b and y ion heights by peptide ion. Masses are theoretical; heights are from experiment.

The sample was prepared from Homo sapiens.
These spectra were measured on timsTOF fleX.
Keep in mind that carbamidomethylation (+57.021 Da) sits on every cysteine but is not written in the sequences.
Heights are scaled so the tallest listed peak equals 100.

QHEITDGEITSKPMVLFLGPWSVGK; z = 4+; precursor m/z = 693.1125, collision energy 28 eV
mz 337.1870 intens 67 y6(2+)
mz 391.1774 intens 62 b7(2+)
mz 395.1674 intens 26 b3
mz 422.2398 intens 41 y8(2+)
mz 495.7740 intens 39 y9(2+)
mz 508.2514 intens 50 b4
mz 512.2407 intens 49 b9(2+)
mz 552.3160 intens 48 y10(2+)
mz 562.7646 intens 49 b10(2+)
mz 576.3140 intens 45 y5
mz 673.3668 intens 60 y6
mz 730.3882 intens 100 y7
mz 781.3475 intens 30 b7
mz 784.3747 intens 55 b14(2+)
mz 833.9089 intens 61 b15(2+)
mz 843.4723 intens 77 y8
mz 873.9842 intens 60 y16(2+)
mz 890.4509 intens 54 b16(2+)
mz 910.3901 intens 21 b8
mz 930.5262 intens 84 y17(2+)
mz 963.9851 intens 85 b17(2+)
mz 990.5407 intens 6 y9
mz 1023.4742 intens 42 b9
mz 1049.0378 intens 14 b19(2+)
mz 1124.5219 intens 9 b10
mz 1211.5538 intens 30 b11

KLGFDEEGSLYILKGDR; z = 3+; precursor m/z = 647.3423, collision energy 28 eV
mz 242.1863 intens 52 b2
mz 347.1674 intens 84 y3
mz 432.7505 intens 100 y7(2+)
mz 475.2623 intens 74 y4
mz 489.2926 intens 80 y8(2+)
mz 561.3031 intens 40 b5
mz 561.3193 intens 88 y10(2+)
mz 588.3464 intens 66 y5
mz 690.3619 intens 28 y12(2+)
mz 701.4304 intens 11 y6
mz 849.9203 intens 27 y15(2+)
mz 864.4938 intens 66 y7
mz 876.4098 intens 10 b8
mz 906.4623 intens 34 y16(2+)
mz 963.4418 intens 54 b9
mz 1076.5259 intens 26 b10
mz 1239.5892 intens 49 b11

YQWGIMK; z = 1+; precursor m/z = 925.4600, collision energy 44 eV
mz 292.1292 intens 28 b2
mz 535.2300 intens 61 b4
mz 634.3381 intens 34 y5
mz 648.3140 intens 100 b5
mz 762.3967 intens 67 y6
mz 779.3545 intens 22 b6

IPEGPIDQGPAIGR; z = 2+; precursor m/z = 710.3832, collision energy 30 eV
mz 397.2082 intens 86 b4
mz 494.2609 intens 100 b5
mz 513.3143 intens 85 y5
mz 570.3358 intens 73 y6
mz 698.3944 intens 58 y7
mz 722.3719 intens 76 b7
mz 907.4520 intens 29 b9
mz 1080.5796 intens 74 y11
mz 1188.6260 intens 24 b12

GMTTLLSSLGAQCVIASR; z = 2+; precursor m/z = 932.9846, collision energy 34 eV
mz 262.1510 intens 66 y2
mz 333.1881 intens 79 y3
mz 446.2722 intens 49 y4
mz 504.2487 intens 50 b5
mz 545.3406 intens 49 y5
mz 617.3327 intens 78 b6
mz 704.3647 intens 81 b7
mz 705.3712 intens 70 y6
mz 791.3968 intens 26 b8
mz 833.4298 intens 61 y7
mz 904.4669 intens 87 y8
mz 904.4808 intens 59 b9
mz 961.4884 intens 70 y9
mz 961.5023 intens 87 b10
mz 1032.5394 intens 46 b11
mz 1074.5724 intens 18 y10
mz 1160.5980 intens 9 b12
mz 1161.6045 intens 100 y11
mz 1248.6365 intens 53 y12
mz 1361.7206 intens 9 y13
mz 1474.8046 intens 43 y14

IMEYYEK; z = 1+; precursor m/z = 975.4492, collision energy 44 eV
mz 276.1554 intens 84 y2
mz 439.2187 intens 79 y3
mz 537.2377 intens 20 b4
mz 602.2820 intens 100 y4
mz 700.3011 intens 60 b5
mz 829.3437 intens 80 b6

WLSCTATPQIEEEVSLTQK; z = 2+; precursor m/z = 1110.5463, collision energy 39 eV
mz 576.3351 intens 26 y5
mz 820.3658 intens 43 b7
mz 917.4186 intens 88 b8
mz 1158.5612 intens 100 b10
mz 1400.7268 intens 51 y12
mz 1501.7744 intens 48 y13

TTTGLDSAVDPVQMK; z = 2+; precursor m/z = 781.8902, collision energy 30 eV
mz 361.1718 intens 92 b4
mz 406.2119 intens 65 y3
mz 505.2803 intens 100 y4
mz 602.3331 intens 51 y5
mz 717.3600 intens 62 y6
mz 816.4284 intens 69 y7
mz 887.4655 intens 54 y8
mz 961.4473 intens 65 b10
mz 1089.5245 intens 38 y10